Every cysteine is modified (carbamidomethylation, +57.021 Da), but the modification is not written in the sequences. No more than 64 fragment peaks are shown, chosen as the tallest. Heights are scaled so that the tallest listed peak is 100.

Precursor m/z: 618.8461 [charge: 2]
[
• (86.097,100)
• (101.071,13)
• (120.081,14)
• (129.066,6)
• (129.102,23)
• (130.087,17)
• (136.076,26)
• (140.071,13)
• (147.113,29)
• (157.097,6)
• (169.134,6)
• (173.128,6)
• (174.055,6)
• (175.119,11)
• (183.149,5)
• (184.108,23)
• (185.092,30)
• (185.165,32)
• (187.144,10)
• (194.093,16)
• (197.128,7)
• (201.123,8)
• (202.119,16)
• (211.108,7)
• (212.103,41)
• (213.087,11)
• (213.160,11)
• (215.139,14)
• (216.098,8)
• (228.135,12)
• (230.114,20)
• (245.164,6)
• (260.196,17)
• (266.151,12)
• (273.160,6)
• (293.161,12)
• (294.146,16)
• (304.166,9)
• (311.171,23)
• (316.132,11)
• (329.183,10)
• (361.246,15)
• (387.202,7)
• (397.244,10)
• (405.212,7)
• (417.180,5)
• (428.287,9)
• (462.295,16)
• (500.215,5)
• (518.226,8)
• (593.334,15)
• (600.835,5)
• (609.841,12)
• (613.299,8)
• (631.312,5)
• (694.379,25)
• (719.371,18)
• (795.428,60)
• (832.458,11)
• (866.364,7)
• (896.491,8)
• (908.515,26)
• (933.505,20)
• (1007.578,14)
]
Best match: QTVITTMTTLK
Assignment confidence: secure
Theoretical neutral mass: 1235.6795 Da
Matched intensity: 60%
Bonds covered: 9 of 10
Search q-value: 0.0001
Observed mass: 1235.678 Da
What each peak is: [(86.097, "imm(L/I)"), (101.071, "a1"), (129.102, "y1-H2O"), (130.087, "y1-NH3"), (147.113, "y1"), (173.128, "internal TV-CO"), (185.165, "internal VI-CO"), (187.144, "internal IT-CO"), (197.128, "internal IT-H2O"), (201.123, "internal TV"), (202.119, "a2"), (212.103, "b2-H2O"), (213.087, "b2-NH3"), (213.160, "internal VI"), (215.139, "internal IT"), (230.114, "b2"), (260.196, "y2"), (311.171, "b3-H2O"), (329.183, "b3"), (361.246, "y3"), (462.295, "y4"), (593.334, "y5"), (609.841, "prec-H2O^2"), (694.379, "y6"), (795.428, "y7"), (908.515, "y8"), (1007.578, "y9")]

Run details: The study covers Bos taurus and Mus musculus. Sample conditions: material: retina serial section; section number: 3. The digest was prepared with trypsin. Run on Q Exactive HF, fragmented with HCD.